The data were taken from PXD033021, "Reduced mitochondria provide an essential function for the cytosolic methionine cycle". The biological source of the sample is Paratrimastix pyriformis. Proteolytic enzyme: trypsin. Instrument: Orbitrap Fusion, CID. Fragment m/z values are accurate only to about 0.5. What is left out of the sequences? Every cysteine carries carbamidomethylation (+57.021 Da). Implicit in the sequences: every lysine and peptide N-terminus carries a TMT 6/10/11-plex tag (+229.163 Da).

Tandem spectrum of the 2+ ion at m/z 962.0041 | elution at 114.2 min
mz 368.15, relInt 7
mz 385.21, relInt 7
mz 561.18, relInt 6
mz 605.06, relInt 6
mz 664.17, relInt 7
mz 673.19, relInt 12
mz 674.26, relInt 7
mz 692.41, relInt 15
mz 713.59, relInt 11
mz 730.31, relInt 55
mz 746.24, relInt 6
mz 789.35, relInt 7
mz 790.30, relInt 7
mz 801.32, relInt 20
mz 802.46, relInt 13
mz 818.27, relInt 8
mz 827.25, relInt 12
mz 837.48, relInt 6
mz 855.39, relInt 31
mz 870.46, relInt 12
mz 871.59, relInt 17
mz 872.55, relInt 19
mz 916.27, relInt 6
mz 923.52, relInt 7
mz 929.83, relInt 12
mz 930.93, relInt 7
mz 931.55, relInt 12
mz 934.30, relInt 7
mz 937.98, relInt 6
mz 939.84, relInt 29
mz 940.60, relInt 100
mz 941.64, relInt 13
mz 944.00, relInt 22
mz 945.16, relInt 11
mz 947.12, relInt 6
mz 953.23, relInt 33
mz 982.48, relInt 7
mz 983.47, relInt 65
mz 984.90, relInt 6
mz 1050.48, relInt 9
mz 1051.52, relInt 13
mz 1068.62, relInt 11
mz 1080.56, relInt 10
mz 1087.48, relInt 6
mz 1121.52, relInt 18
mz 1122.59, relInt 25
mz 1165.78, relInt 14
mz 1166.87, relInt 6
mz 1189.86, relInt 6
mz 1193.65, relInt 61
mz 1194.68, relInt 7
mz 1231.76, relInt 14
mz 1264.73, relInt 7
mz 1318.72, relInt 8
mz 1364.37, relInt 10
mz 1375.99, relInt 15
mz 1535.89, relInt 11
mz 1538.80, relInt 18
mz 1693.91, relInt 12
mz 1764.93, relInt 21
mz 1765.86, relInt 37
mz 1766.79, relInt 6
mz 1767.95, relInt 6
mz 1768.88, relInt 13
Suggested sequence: GTCGSYQPLPTFPLR, probability 99%
Modified residues: only the fixed ones | Theoretical neutral mass: 1921.9923 Da | Precursor mass error: +0.7 ppm | Explained intensity: 47% | Bonds covered: 8 of 14 | Source protein: ALG3 protein (PAPYR_10632, A0ABQ8U8D8) | Order not fixed by the main ion series: G1-T2, C3-G4, P10-F12, P13-R15
Peak annotations: 385.21 y3, 692.41 b5, 730.31 y6, 837.48 b6-H2O, 855.39 b6, 923.52 y8-NH3, 940.60 y8, 941.64 y8 isotope, 953.23 precursor-H2O 2+, 983.47 b7, 1068.62 y9, 1080.56 b8, 1193.65 b9, 1194.68 b9 isotope, 1231.76 y10, 1318.72 y11, 1535.89 y13, 1538.80 b12